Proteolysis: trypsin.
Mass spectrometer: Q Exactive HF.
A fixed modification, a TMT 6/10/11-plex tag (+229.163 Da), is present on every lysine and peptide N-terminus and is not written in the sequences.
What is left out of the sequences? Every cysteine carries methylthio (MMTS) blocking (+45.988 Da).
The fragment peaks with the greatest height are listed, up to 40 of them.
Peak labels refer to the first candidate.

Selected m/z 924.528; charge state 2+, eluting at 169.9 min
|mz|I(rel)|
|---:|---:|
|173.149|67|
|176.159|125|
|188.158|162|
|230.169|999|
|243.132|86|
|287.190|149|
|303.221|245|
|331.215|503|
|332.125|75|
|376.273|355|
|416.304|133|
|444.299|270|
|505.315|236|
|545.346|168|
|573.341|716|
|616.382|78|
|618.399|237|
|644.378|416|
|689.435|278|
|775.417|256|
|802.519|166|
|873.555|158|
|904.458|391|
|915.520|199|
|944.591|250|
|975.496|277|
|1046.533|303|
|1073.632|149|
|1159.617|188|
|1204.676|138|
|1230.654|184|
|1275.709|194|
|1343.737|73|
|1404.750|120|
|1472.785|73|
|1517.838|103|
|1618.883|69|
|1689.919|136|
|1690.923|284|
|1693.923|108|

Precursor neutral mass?
1847.041 Da, obtained as 2 × (m/z − 1.00728).

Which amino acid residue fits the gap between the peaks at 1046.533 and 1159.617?
Measured gap 113.084 versus residue mass 113.084: a match to leucine or isoleucine (L/I).

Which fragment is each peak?
376.273  y1 +K
505.315  y2 +E
618.399  y3 +L
689.435  y4 +A
802.519  y5 +L
873.555  y6 +A
944.591  y7 +A
1073.632  y8 +E
1204.676  y9 +M
1275.709  y10 +A
1404.750  y11 +E
1517.838  y12 +L
331.215  b1 +T
444.299  b2 +L
573.341  b3 +E
644.378  b4 +A
775.417  b5 +M
904.458  b6 +E
975.496  b7 +A
1046.533  b8 +A
1159.617  b9 +L
1230.654  b10 +A
1343.737  b11 +L
1472.785  b12 +E
303.221  a1
416.304  a2
545.346  a3
616.382  a4
915.520  precursor-H2O++
243.132  internal-LE
332.125  internal-EAM
230.169  intact tag

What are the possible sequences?
#1 TLEAMEAALALEK: 99%